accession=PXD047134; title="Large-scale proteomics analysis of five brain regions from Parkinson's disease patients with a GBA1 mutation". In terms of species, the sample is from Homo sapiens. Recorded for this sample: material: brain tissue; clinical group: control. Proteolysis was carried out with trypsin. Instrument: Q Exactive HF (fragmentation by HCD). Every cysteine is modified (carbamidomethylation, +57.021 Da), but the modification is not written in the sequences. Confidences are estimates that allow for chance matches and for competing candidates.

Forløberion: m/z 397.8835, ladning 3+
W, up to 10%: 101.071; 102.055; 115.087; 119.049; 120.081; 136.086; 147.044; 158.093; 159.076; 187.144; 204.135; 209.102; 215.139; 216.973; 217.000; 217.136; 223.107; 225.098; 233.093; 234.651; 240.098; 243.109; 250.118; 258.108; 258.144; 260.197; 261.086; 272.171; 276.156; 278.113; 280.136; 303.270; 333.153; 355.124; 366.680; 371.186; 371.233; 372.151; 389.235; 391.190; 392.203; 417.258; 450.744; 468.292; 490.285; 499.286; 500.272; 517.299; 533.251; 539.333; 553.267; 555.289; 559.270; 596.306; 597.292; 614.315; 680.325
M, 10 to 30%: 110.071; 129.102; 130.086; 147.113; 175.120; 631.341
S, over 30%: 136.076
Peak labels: 102.055 [immonium E], 110.071 [immonium H], 129.102 [y1-H2O+], 130.086 [y1-NH3+], 136.076 [immonium Y], 147.113 [y1+], 187.144 [TI-CO internal], 215.139 [TI internal], 258.144 [y2-H2O+], 276.156 [y2+], 371.233 [y3-H2O+], 389.235 [y3+], 392.203 [precursor-NH3+++], 450.744 [y8++], 490.285 [y4+]
Peptide call: KYSSVHTIEK - 99%
Mods: none
Molecular formula: C53H86N14O17
Theoretical neutral mass: 1190.6295 Da
Mass error: -0.7 ppm
Share of listed intensity explained: 51%
Bond coverage: 5 of 9
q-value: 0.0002
Taxon: Homo sapiens
Neutral mass: 1190.629 Da
Order not fixed by the main ion series: K1-Y2, S3-H6